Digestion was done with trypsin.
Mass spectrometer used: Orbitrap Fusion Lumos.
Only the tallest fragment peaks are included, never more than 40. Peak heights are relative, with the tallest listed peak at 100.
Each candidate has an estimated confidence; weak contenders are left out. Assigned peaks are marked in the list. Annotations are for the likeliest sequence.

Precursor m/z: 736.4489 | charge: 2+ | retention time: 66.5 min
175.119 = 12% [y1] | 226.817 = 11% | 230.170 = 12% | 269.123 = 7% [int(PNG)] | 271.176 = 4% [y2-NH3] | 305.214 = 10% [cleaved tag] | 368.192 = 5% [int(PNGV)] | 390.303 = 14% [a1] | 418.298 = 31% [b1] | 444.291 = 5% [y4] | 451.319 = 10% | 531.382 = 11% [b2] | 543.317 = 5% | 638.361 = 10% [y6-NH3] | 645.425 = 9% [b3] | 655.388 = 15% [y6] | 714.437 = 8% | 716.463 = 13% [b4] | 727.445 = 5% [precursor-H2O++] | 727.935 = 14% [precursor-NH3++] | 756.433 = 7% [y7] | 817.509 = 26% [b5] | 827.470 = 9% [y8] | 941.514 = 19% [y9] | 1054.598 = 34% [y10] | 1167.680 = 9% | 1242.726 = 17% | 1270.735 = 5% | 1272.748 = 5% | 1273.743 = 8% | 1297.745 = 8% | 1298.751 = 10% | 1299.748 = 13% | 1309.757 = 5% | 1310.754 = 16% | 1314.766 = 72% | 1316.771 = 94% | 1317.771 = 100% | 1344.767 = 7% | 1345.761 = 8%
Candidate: [TMTpro]-LLNATPNGVIR
Match confidence: very high
PTMs: a TMTpro tag on the N-terminus; Molecular formula: C59[13C]7H115N17[15N]2O18; Precursor mass error: -0.7 ppm; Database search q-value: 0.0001; Measured neutral mass: 1470.883 Da; Order taken from the database: P6-N7, G8-I10